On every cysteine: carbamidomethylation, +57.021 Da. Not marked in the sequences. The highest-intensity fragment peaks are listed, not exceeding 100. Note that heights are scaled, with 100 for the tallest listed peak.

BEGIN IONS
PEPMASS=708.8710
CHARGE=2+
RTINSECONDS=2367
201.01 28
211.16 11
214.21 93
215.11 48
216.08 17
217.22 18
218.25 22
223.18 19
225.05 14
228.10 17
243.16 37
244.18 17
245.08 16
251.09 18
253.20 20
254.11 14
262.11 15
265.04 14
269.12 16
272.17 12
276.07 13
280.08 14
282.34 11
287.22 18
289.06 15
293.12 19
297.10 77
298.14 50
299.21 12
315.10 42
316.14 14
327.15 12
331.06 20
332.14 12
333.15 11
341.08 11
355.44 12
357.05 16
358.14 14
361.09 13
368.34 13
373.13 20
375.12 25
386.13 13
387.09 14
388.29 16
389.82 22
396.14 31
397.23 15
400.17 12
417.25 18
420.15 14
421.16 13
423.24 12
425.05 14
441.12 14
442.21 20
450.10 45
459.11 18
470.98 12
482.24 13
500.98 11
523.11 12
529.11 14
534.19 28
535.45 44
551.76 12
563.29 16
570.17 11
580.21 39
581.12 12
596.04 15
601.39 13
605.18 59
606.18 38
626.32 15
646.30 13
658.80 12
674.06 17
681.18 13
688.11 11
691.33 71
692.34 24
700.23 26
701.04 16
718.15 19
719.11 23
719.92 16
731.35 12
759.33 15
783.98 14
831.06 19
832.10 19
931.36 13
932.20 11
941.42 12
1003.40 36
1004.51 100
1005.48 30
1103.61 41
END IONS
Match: NVTVGDLIANSDAK - secure, 99%
Modifications: none
Molecular formula: C59H101N17O23
Explained intensity: 21%
Bonds covered: 8 of 13
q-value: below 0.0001
From protein: Probable polysaccharide deacetylase PdaB (pdaB, P50865)
Species: Bacillus subtilis
Residues the ladder does not order: N1-V2, G5-L7, S11-D12, A13-K14
Interpreted peaks: 214.21: b2 | 218.25: y2 | 287.22: a3 | 297.10: b3-18 | 315.10: b3 | 386.13: a4 | 396.14: b4-18 | 420.15: y4 | 534.19: y5 | 605.18: y6 | 718.15: y7 | 1003.40: y10

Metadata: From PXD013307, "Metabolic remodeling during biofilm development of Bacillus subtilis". The sample was obtained from Bacillus subtilis subsp. subtilis NCIB 3610 = ATCC 6051 = DSM 10. Conditions of this sample: strain: NCIB 3610; material: pellicle biofilm cells; time: 32 h. The protease here was trypsin. For these spectra the fragmentation method was HCD. Fragments were measured at unit resolution, so match them within 0.5 m/z.